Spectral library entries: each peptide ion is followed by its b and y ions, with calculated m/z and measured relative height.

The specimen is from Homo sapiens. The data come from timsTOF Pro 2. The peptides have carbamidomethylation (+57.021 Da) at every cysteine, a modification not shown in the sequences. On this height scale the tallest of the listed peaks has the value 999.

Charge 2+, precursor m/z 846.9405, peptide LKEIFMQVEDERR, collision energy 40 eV
mz 371.229 rel_int 230 assignment b3
mz 460.263 rel_int 845 assignment y3
mz 575.290 rel_int 999 assignment y4
mz 631.381 rel_int 500 assignment b5
mz 762.422 rel_int 826 assignment b6
mz 1118.591 rel_int 999 assignment b9
mz 1209.568 rel_int 442 assignment y9
mz 1233.618 rel_int 192 assignment b10

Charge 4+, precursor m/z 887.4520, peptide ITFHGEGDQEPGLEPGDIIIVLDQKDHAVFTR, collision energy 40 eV
mz 215.139 rel_int 477 assignment b2
mz 276.167 rel_int 230 assignment y2
mz 423.217 rel_int 521 assignment y7 2+
mz 423.235 rel_int 327 assignment y3
mz 493.222 rel_int 327 assignment b9 2+
mz 499.266 rel_int 97 assignment b4
mz 522.303 rel_int 274 assignment y4
mz 551.294 rel_int 433 assignment y9 2+
mz 556.288 rel_int 239 assignment b5
mz 557.744 rel_int 575 assignment b10 2+
mz 593.341 rel_int 97 assignment y5
mz 606.270 rel_int 389 assignment b11 2+
mz 608.807 rel_int 177 assignment y10 2+
mz 634.781 rel_int 230 assignment b12 2+
mz 665.349 rel_int 619 assignment y11 2+
mz 685.330 rel_int 177 assignment b6
mz 691.323 rel_int 371 assignment b13 2+
mz 714.883 rel_int 230 assignment y12 2+
mz 730.399 rel_int 849 assignment y6
mz 742.352 rel_int 548 assignment b7
mz 755.844 rel_int 999 assignment b14 2+
mz 771.425 rel_int 442 assignment y13 2+
mz 827.967 rel_int 239 assignment y14 2+
mz 845.426 rel_int 212 assignment y7
mz 857.379 rel_int 601 assignment b8
mz 970.534 rel_int 433 assignment y17 2+
mz 985.437 rel_int 433 assignment b9
mz 1019.060 rel_int 575 assignment y18 2+
mz 1060.021 rel_int 88 assignment b20 2+
mz 1083.581 rel_int 672 assignment y19 2+
mz 1101.580 rel_int 248 assignment y9
mz 1109.555 rel_int 354 assignment b21 2+
mz 1114.480 rel_int 451 assignment b10
mz 1140.123 rel_int 212 assignment y20 2+
mz 1168.634 rel_int 283 assignment y21 2+
mz 1216.607 rel_int 407 assignment y10
mz 1217.160 rel_int 521 assignment y22 2+
mz 1223.610 rel_int 88 assignment b23 2+
mz 1268.554 rel_int 97 assignment b12
mz 1329.691 rel_int 345 assignment y11
mz 1381.638 rel_int 88 assignment b13
mz 1428.759 rel_int 88 assignment y12
mz 1510.681 rel_int 203 assignment b14
mz 1654.927 rel_int 195 assignment y14

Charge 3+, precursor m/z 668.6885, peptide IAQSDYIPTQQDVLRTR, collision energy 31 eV
mz 313.187 rel_int 586 assignment b3
mz 607.336 rel_int 774 assignment y10 2+
mz 644.420 rel_int 285 assignment y5
mz 663.878 rel_int 300 assignment y11 2+
mz 678.309 rel_int 308 assignment b6
mz 745.410 rel_int 195 assignment y12 2+
mz 846.439 rel_int 999 assignment y14 2+
mz 910.469 rel_int 368 assignment y15 2+
mz 945.987 rel_int 315 assignment y16 2+
mz 1213.665 rel_int 158 assignment y10

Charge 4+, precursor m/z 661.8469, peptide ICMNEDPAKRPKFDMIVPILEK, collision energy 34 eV
mz 300.192 rel_int 634 assignment y5 2+
mz 349.726 rel_int 999 assignment y6 2+
mz 389.239 rel_int 524 assignment y3
mz 502.324 rel_int 597 assignment y4
mz 599.376 rel_int 658 assignment y5
mz 648.248 rel_int 280 assignment b5
mz 698.445 rel_int 487 assignment y6
mz 720.858 rel_int 268 assignment b12 2+
mz 794.392 rel_int 122 assignment b13 2+
mz 857.508 rel_int 366 assignment y14 2+
mz 917.426 rel_int 390 assignment b15 2+
mz 941.553 rel_int 146 assignment y16 2+
mz 942.569 rel_int 146 assignment y8
mz 1063.588 rel_int 268 assignment y18 2+
mz 1204.665 rel_int 268 assignment y10

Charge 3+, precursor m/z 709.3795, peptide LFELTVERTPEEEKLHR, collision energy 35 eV
mz 261.160 rel_int 895 assignment b2
mz 390.202 rel_int 999 assignment b3
mz 519.272 rel_int 597 assignment y8 2+
mz 647.847 rel_int 298 assignment y10 2+
mz 658.348 rel_int 447 assignment b11 2+
mz 712.368 rel_int 656 assignment y11 2+
mz 761.902 rel_int 910 assignment y12 2+
mz 812.426 rel_int 164 assignment y13 2+
mz 868.968 rel_int 611 assignment y14 2+
mz 933.489 rel_int 745 assignment y15 2+
mz 940.485 rel_int 149 assignment y7
mz 1007.024 rel_int 507 assignment y16 2+
mz 1037.537 rel_int 179 assignment y8

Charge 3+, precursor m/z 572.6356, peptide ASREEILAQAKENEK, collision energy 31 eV
mz 276.155 rel_int 16 assignment y2
mz 315.178 rel_int 33 assignment b3
mz 343.677 rel_int 138 assignment b6 2+
mz 359.690 rel_int 110 assignment y6 2+
mz 390.198 rel_int 175 assignment y3
mz 400.219 rel_int 60 assignment b7 2+
mz 423.719 rel_int 107 assignment y7 2+
mz 435.738 rel_int 102 assignment b8 2+
mz 444.220 rel_int 43 assignment b4
mz 459.238 rel_int 189 assignment y8 2+
mz 499.767 rel_int 52 assignment b9 2+
mz 515.780 rel_int 185 assignment y9 2+
mz 519.241 rel_int 208 assignment y4
mz 535.285 rel_int 91 assignment b10 2+
mz 572.322 rel_int 73 assignment y10 2+
mz 573.263 rel_int 999 assignment b5
mz 636.843 rel_int 57 assignment y11 2+
mz 647.336 rel_int 250 assignment y5
mz 663.854 rel_int 110 assignment b12 2+
mz 686.347 rel_int 889 assignment b6
mz 701.365 rel_int 32 assignment y12 2+
mz 718.373 rel_int 372 assignment y6
mz 720.876 rel_int 35 assignment b13 2+
mz 785.397 rel_int 121 assignment b14 2+
mz 799.431 rel_int 288 assignment b7
mz 846.432 rel_int 127 assignment y7
mz 870.468 rel_int 213 assignment b8
mz 917.469 rel_int 329 assignment y8
mz 998.527 rel_int 67 assignment b9
mz 1030.553 rel_int 40 assignment y9
mz 1069.564 rel_int 115 assignment b10
mz 1197.659 rel_int 16 assignment b11

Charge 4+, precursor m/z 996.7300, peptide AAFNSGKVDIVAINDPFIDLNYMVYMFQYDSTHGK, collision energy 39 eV
mz 341.193 rel_int 126 assignment y3
mz 404.185 rel_int 320 assignment y7 2+
mz 404.193 rel_int 582 assignment b4
mz 445.722 rel_int 446 assignment b9 2+
mz 468.215 rel_int 475 assignment y8 2+
mz 491.225 rel_int 97 assignment b5
mz 502.264 rel_int 844 assignment b10 2+
mz 529.273 rel_int 97 assignment y5
mz 541.749 rel_int 388 assignment y9 2+
mz 551.798 rel_int 970 assignment b11 2+
mz 587.317 rel_int 271 assignment b12 2+
mz 643.859 rel_int 446 assignment b13 2+
mz 644.300 rel_int 931 assignment y6
mz 676.341 rel_int 213 assignment b7
mz 738.335 rel_int 97 assignment y12 2+
mz 758.394 rel_int 582 assignment b15 2+
mz 806.920 rel_int 504 assignment b16 2+
mz 807.363 rel_int 281 assignment y7
mz 890.437 rel_int 427 assignment b9
mz 935.422 rel_int 107 assignment y8
mz 936.996 rel_int 271 assignment b18 2+
mz 942.408 rel_int 223 assignment y15 2+
mz 998.950 rel_int 601 assignment y16 2+
mz 1003.521 rel_int 495 assignment b10
mz 1056.464 rel_int 553 assignment y17 2+
mz 1082.490 rel_int 572 assignment y9
mz 1102.589 rel_int 747 assignment b11
mz 1113.006 rel_int 340 assignment y18 2+
mz 1173.626 rel_int 757 assignment b12
mz 1186.540 rel_int 562 assignment y19 2+
mz 1213.531 rel_int 349 assignment y10
mz 1235.066 rel_int 999 assignment y20 2+
mz 1286.710 rel_int 116 assignment b13
mz 1292.580 rel_int 466 assignment y21 2+
mz 1349.601 rel_int 330 assignment y22 2+
mz 1376.594 rel_int 97 assignment y11
mz 1400.753 rel_int 116 assignment b14
mz 1406.143 rel_int 417 assignment y23 2+
mz 1441.662 rel_int 107 assignment y24 2+
mz 1475.662 rel_int 97 assignment y12
mz 1515.780 rel_int 223 assignment b15
mz 1606.703 rel_int 378 assignment y13

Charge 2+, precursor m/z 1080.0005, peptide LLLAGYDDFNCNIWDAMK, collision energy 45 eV
mz 227.175 rel_int 242 assignment b2
mz 340.259 rel_int 560 assignment b3
mz 349.190 rel_int 220 assignment y3
mz 411.297 rel_int 545 assignment b4
mz 464.217 rel_int 999 assignment y4
mz 468.318 rel_int 620 assignment b5
mz 631.381 rel_int 310 assignment b6
mz 650.297 rel_int 515 assignment y5
mz 746.408 rel_int 189 assignment b7
mz 763.381 rel_int 83 assignment y6
mz 861.435 rel_int 340 assignment b8
mz 877.424 rel_int 454 assignment y7
mz 1037.454 rel_int 257 assignment y8
mz 1122.547 rel_int 159 assignment b10
mz 1151.497 rel_int 394 assignment y9
mz 1298.566 rel_int 394 assignment y10
mz 1413.593 rel_int 182 assignment y11
mz 1509.704 rel_int 166 assignment b13
mz 1528.620 rel_int 182 assignment y12
mz 1691.683 rel_int 204 assignment y13
mz 1695.784 rel_int 76 assignment b14

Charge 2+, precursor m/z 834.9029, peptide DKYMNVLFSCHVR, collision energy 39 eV
mz 407.193 rel_int 767 assignment b3
mz 411.246 rel_int 714 assignment y3
mz 538.233 rel_int 410 assignment b4
mz 571.277 rel_int 357 assignment y4
mz 652.276 rel_int 446 assignment b5
mz 658.309 rel_int 392 assignment y5
mz 751.344 rel_int 767 assignment b6
mz 864.428 rel_int 428 assignment b7
mz 918.461 rel_int 428 assignment y7
mz 1017.530 rel_int 999 assignment y8
mz 1098.529 rel_int 196 assignment b9
mz 1131.573 rel_int 178 assignment y9
mz 1262.613 rel_int 606 assignment y10
mz 1425.677 rel_int 606 assignment y11

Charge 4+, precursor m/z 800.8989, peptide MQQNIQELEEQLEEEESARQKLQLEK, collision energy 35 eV
mz 260.106 rel_int 192 assignment b2
mz 276.155 rel_int 104 assignment y2
mz 388.165 rel_int 160 assignment b3
mz 502.208 rel_int 320 assignment b4
mz 517.298 rel_int 384 assignment y4
mz 615.292 rel_int 895 assignment b5
mz 630.382 rel_int 80 assignment y5
mz 665.378 rel_int 488 assignment y11 2+
mz 743.350 rel_int 352 assignment b6
mz 794.420 rel_int 999 assignment y13 2+
mz 858.942 rel_int 512 assignment y14 2+
mz 872.393 rel_int 368 assignment b7
mz 915.484 rel_int 639 assignment y15 2+
mz 979.513 rel_int 527 assignment y16 2+
mz 985.477 rel_int 88 assignment b8
mz 1044.034 rel_int 488 assignment y17 2+
mz 1108.556 rel_int 464 assignment y18 2+
mz 1114.520 rel_int 559 assignment b9
mz 1165.098 rel_int 280 assignment y19 2+
mz 1229.619 rel_int 431 assignment y20 2+
mz 1293.648 rel_int 208 assignment y21 2+